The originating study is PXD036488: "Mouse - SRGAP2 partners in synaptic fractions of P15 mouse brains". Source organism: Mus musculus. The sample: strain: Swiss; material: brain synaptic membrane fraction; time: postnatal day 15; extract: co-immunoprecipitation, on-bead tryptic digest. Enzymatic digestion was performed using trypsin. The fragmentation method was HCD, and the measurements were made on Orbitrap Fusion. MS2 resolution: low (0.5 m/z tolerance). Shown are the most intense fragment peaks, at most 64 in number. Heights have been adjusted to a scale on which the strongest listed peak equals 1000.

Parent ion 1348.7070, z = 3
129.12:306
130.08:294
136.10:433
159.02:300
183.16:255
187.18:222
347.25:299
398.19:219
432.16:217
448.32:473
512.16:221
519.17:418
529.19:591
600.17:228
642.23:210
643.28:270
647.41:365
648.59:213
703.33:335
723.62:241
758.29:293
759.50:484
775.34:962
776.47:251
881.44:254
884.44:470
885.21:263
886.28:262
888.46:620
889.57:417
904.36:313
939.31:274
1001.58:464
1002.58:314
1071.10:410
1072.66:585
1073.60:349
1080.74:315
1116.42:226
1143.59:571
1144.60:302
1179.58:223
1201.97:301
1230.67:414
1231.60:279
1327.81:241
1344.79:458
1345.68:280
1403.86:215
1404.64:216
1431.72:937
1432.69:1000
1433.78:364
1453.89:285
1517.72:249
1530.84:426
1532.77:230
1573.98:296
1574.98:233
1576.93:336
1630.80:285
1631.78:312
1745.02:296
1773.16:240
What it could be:
  TGVACSVSQAQKDELILEGNDIELVSNSAALIQQATTVK [90%]
PTMs: none; Molecular formula: C171H291N47O63S; Calculated mass: 4043.0733 Da; Mass error: +6.4 ppm; Share of listed intensity explained: 59%; Cleavages seen: 19 of 38; Precursor neutral mass: 4043.099 Da
Annotation: 347.25 [y3], 448.32 [y4], 647.41 [y6], 775.34 [y7], 888.46 [y8], 1001.58 [y9], 1072.66 [y10], 1143.59 [y11], 1230.67 [y12], 1344.79 [y13], 1431.72 [y14], 1530.84 [y15], 159.02 [b2], 432.16 [b5], 519.17 [b6], 904.36 [b10], 1404.64 [b14], 1517.72 [b15], 759.50 [b15++], 1630.80 [b16], 129.12 [y1-H2O], 758.29 [y7-NH3], 600.17 [b7-H2O], 776.47 [y7 13C], 889.57 [y8 13C], 1002.58 [y9 13C], 1073.60 [y10 13C], 1144.60 [y11 13C], 1231.60 [y12 13C], 1345.68 [y13 13C], 1432.69 [y14 13C], 1631.78 [b16 13C]